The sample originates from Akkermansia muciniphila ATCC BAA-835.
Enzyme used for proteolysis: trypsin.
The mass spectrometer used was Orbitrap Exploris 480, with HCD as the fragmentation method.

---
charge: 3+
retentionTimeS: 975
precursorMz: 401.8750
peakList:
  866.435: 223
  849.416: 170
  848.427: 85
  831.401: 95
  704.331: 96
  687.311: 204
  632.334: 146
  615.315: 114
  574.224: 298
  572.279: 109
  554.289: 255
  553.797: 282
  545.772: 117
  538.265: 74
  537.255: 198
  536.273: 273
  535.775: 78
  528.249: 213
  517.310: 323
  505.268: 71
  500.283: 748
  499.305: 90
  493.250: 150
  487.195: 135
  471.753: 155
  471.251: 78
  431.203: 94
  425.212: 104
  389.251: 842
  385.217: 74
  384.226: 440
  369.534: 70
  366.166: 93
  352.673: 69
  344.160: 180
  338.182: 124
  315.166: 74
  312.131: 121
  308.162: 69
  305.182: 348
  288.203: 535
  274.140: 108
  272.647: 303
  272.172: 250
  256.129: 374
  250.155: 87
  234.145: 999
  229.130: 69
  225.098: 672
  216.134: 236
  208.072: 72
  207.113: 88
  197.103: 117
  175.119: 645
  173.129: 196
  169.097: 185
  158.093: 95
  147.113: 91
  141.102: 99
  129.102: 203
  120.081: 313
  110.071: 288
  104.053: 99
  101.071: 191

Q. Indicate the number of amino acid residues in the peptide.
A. The peptide has 10 residues.

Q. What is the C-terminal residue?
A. Arginine [R].

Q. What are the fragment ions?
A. 389.251: y3, 500.283: y4-NH3, 225.098: internal SH, 175.119: y1, 288.203: y2, 517.310: y4, 120.081: Imm-F, 110.071: Imm-H, 866.435: y7, 687.311: b6, 537.255: y9-NH3^2+, 173.129: a2, 101.071: Imm-Q, 344.160: b6^2+, 849.416: y7-NH3, 493.250: y8-H2O^2+, 632.334: y5, 487.195: internal HSFD, 338.182: b3, 312.131: internal SHS, 545.772: y9^2+, 197.103: internal SH-CO, 615.315: y5-NH3, 572.279: b5, 425.212: b4, 158.093: y1-NH3, 499.305: y4-H2O, 250.155: y4-H2O^2+, 848.427: y7-H2O, 308.162: y5-NH3^2+

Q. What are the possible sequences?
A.
  LSHSFDQTLR: 99%

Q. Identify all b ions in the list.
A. b3, b4, b5 and b6.